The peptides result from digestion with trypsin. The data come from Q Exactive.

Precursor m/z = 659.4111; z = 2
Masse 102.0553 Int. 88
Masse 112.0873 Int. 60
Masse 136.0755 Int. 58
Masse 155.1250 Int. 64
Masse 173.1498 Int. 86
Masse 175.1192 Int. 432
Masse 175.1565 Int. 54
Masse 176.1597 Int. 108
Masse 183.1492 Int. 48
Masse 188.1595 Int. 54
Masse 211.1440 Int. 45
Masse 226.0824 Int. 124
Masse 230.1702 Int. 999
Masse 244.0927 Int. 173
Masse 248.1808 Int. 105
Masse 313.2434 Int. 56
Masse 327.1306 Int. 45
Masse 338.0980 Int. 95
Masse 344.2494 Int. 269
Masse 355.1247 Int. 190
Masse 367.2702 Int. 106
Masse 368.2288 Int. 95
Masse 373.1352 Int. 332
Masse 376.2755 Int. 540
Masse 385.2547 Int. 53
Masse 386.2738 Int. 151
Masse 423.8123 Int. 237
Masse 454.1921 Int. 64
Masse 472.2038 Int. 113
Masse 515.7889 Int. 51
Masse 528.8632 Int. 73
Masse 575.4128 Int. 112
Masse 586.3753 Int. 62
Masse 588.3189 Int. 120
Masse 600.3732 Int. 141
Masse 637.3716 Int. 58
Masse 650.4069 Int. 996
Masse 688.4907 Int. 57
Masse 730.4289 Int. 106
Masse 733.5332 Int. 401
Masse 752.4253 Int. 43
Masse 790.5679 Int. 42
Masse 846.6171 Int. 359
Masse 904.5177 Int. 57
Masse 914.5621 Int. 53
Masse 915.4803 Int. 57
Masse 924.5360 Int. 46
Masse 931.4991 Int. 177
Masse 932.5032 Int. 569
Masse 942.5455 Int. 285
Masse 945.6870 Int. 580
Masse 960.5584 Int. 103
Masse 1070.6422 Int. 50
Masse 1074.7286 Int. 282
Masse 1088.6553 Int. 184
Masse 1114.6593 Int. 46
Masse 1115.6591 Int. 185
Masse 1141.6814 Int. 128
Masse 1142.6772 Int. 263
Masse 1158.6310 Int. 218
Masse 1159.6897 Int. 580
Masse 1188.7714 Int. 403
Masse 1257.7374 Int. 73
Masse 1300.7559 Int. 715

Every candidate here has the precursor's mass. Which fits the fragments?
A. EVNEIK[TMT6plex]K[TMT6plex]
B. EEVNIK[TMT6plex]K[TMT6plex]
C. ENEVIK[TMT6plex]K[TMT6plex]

ENEVIK[TMT6plex]K[TMT6plex], choice C.

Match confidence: high, 99%
Annotated peaks:
y1	376.28
y2	733.53
y3	846.62
y4	945.69
y5	1074.73
y6	1188.77
b2	244.09
b3	373.14
b4	472.20
b6	942.55
y5-H2O++	528.86
y6-NH3++	586.38
b2-H2O	226.08
b3-H2O	355.12
b4-H2O	454.19
b6-H2O	924.54
a1	102.06
precursor-H2O++	650.41
intact tag	230.17